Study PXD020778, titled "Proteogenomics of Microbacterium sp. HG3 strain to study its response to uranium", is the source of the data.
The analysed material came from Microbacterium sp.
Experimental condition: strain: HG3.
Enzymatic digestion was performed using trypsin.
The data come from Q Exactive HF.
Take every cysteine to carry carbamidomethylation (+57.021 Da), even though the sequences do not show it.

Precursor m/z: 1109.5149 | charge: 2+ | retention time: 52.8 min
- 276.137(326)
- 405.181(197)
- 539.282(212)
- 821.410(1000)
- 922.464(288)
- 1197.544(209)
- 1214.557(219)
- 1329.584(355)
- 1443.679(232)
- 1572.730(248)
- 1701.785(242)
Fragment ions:
* 539.282 = y5
* 821.410 = y8
* 922.464 = y9
* 1214.557 = y11
* 1329.584 = y12
* 276.137 = b2
* 405.181 = b3
* 1197.544 = y11-NH3
Assignment: M[Oxidation]KELEELDYETPANSGFTK (90%)
Mods: oxidation on M1
Monoisotopic mass: 2217.0147 Da
Bonds covered: 7 of 18
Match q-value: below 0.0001
Source protein: 30S ribosomal protein S2 (rpsB, A0ACD4B1K3)
Position in protein: 114-132